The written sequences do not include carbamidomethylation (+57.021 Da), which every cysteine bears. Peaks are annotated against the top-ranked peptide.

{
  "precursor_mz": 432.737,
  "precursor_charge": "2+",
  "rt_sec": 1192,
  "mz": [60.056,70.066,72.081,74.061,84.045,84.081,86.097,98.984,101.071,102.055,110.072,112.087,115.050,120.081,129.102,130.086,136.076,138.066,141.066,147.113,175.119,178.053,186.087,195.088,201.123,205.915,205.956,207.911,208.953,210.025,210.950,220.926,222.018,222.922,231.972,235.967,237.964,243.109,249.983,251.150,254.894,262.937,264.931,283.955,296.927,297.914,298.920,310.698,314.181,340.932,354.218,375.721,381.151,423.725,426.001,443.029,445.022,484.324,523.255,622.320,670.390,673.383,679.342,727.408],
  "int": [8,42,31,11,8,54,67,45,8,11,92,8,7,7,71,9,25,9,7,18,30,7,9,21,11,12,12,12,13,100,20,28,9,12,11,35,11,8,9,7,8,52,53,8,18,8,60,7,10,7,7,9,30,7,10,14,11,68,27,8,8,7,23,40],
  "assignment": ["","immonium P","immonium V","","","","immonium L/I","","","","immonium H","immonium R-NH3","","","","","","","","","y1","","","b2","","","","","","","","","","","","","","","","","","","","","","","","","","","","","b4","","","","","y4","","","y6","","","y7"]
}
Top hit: HGADPVLR
Confidence in the match: probable, 95%
Elemental formula: C37H61N13O11
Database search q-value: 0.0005
Order not fixed by the main ion series: A3-D4, P5-L7
Probably co-isolated: GGAGVGSMTK [z=2] - 115.050 is b2; 147.113 is y1; 186.087 is b3; 243.109 is b4; 523.255 is y5; 622.320 is y6; 679.342 is y7

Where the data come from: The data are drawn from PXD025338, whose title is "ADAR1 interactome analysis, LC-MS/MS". The sample was obtained from Homo sapiens. The peptides result from digestion with trypsin. Which instrument and fragmentation? Q Exactive and HCD.